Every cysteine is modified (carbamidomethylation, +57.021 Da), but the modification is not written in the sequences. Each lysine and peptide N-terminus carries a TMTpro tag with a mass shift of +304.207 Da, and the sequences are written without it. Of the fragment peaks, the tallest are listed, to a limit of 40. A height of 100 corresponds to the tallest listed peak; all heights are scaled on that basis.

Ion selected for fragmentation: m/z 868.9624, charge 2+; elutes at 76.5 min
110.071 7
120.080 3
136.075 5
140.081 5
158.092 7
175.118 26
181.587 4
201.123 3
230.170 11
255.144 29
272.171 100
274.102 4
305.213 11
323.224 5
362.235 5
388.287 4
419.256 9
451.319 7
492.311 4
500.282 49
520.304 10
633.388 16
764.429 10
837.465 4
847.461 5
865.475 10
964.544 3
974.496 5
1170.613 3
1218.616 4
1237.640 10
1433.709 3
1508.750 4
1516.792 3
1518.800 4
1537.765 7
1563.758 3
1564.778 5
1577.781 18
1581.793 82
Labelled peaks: 175.118 -> y1+ +R, 272.171 -> y2+ +P, 500.282 -> y4+ +VE, 362.235 -> b1+ +G, 419.256 -> b2+ +G, 520.304 -> b3+ +T, 633.388 -> b4+ +L, 764.429 -> b5+ +M, 865.475 -> b6+ +T, 964.544 -> b7+ +V, 1237.640 -> b10+ +TGD, 158.092 -> y1-NH3+, 255.144 -> y2-NH3+, 847.461 -> b6-H2O+, 492.311 -> a3+, 201.123 -> internal TV, 274.102 -> internal TGD, 305.213 -> whole tag
Peptide call: GGTLMTVTGDVEPR 0.99
Chemical formula: C67[13C]7H126N18[15N]2O25S
Matched intensity: 61%
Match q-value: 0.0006
Taxon: Mus musculus
Measured neutral mass: 1735.910 Da
Order not shown by the fragments: T8-D10, V11-E12

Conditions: Species of origin: Mus musculus. Protease for the digest: trypsin. MS/MS acquired on Orbitrap Fusion Lumos.